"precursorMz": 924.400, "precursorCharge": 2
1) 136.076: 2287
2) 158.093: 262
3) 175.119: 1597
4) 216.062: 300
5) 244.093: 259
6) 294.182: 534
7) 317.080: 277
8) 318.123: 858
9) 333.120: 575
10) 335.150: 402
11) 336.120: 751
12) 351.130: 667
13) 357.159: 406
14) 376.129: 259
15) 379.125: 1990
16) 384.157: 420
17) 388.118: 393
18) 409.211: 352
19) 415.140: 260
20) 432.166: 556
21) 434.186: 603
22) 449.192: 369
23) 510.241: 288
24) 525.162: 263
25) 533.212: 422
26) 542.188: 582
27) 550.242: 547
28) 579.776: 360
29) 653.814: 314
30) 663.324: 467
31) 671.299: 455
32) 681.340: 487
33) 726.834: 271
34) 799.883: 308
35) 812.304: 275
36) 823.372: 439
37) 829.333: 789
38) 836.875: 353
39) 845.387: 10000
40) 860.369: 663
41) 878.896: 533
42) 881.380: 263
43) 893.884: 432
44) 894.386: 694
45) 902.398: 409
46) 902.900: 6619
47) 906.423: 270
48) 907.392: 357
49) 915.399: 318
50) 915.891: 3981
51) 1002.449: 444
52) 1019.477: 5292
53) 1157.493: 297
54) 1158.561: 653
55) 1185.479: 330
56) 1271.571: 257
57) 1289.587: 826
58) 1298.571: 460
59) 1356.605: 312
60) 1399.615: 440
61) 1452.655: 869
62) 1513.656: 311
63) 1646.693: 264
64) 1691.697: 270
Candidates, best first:
  [Carbamyl]-DGYYMRPC[Carbamidomethyl]VLTNC[Carbamidomethyl]R: firm
Mods: carbamylation on the N-terminus, carbamidomethylation on C8 and carbamidomethylation on C13; Monoisotopic mass: 1846.7913 Da; Backbone bonds with an ion: 10 of 13; Protein match: 4-trimethylaminobutyraldehyde dehydrogenase (ALDH9A1, P49189); Protein positions: 369-382; Precursor neutral mass: 1846.785 Da
Matched peaks:
1) 136.076: 2287 = immonium Y
2) 158.093: 262 = y1-NH3
3) 175.119: 1597 = y1
4) 216.062: 300 = b2
5) 244.093: 259 = ?
6) 294.182: 534 = ?
7) 317.080: 277 = ?
8) 318.123: 858 = y2-NH3
9) 333.120: 575 = ?
10) 335.150: 402 = y2
11) 336.120: 751 = ?
12) 351.130: 667 = a3
13) 357.159: 406 = internal-PC[Carbamidomethyl]V
14) 376.129: 259 = internal-TNC[Carbamidomethyl]
15) 379.125: 1990 = b3
16) 384.157: 420 = internal-GYY
17) 388.118: 393 = ?
18) 409.211: 352 = ?
19) 415.140: 260 = ?
20) 432.166: 556 = y3-NH3
21) 434.186: 603 = ?
22) 449.192: 369 = y3
23) 510.241: 288 = y8^2
24) 525.162: 263 = ?
25) 533.212: 422 = y4-NH3
26) 542.188: 582 = b4
27) 550.242: 547 = y4
28) 579.776: 360 = y9-NH3^2
29) 653.814: 314 = y10^2
30) 663.324: 467 = y5
31) 671.299: 455 = ?
32) 681.340: 487 = ?
33) 726.834: 271 = y11-NH3^2
34) 799.883: 308 = ?
35) 812.304: 275 = b6-NH3
36) 823.372: 439 = ?
37) 829.333: 789 = b6
38) 836.875: 353 = y13-NH3^2
39) 845.387: 10000 = y13^2
40) 860.369: 663 = ?
41) 878.896: 533 = ?
42) 881.380: 263 = ?
43) 893.884: 432 = ?
44) 894.386: 694 = ?
45) 902.398: 409 = ?
46) 902.900: 6619 = ?
47) 906.423: 270 = ?
48) 907.392: 357 = ?
49) 915.399: 318 = precursor-H2O^2
50) 915.891: 3981 = precursor-NH3^2
51) 1002.449: 444 = y8-NH3
52) 1019.477: 5292 = y8
53) 1157.493: 297 = a9
54) 1158.561: 653 = y9-NH3
55) 1185.479: 330 = b9
56) 1271.571: 257 = ?
57) 1289.587: 826 = y10-NH3
58) 1298.571: 460 = b10
59) 1356.605: 312 = ?
60) 1399.615: 440 = b11
61) 1452.655: 869 = y11-NH3
62) 1513.656: 311 = b12
63) 1646.693: 264 = ?
64) 1691.697: 270 = ?

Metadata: The analysed material came from Homo sapiens. Conditions of this sample: clinical group: histologically normal; time: adult; material: CD4+ T cells; extract: basic reversed-phase peptide fractionation; method: basic reversed-phase fractionation, LTQ Orbitrap Elite; fraction: 09. Protease for the digest: trypsin. Peptide fragmentation: HCD.